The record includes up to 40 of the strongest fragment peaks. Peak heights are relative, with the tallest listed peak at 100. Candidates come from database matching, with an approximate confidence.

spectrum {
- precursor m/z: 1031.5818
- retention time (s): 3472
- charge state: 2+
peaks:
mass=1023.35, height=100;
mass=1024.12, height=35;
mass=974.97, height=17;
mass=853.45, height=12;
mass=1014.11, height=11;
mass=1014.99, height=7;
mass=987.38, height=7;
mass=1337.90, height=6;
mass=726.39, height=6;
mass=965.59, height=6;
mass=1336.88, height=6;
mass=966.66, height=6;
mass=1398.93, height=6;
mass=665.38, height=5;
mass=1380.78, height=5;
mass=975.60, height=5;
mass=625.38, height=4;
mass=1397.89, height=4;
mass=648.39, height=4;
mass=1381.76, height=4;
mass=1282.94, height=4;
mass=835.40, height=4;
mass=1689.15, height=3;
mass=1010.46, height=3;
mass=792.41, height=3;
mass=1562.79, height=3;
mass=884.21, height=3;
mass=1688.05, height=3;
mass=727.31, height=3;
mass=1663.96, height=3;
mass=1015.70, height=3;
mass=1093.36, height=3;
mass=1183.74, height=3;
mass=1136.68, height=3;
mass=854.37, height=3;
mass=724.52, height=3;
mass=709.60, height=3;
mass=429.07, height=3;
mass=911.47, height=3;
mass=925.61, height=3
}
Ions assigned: y6 726.39, y13 1397.89, b6 665.38, b13 1336.88, b16 2+ +VLR 853.45, y9-H2O 965.59, y13-NH3 1380.78, b6-NH3 648.39, b16-NH3 1688.05, y6 iso1 727.31, y13-NH3 iso1 1381.76, b16-NH3 iso1 1689.15
Shortlist:
- VPQALRPFLGGAEVLRPQN - probable, 90%
Elemental formula: C93H152N28O25 | Calculated monoisotopic mass: 2061.1483 Da | Precursor error: +0.3 ppm | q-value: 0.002 | From protein: Serine--tRNA ligase (serS, U1ETA8) | Observed mass: 2061.149 Da | Residues whose order the peaks leave open: V1-R6, P7-E13, V14-R16, P17-N19

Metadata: Source species: Cutibacterium granulosum DSM 20700. Proteins were proteolysed with trypsin. Run on Orbitrap Fusion Lumos, fragmented with CID. Fragments were measured at unit resolution, so match them within 0.5 m/z.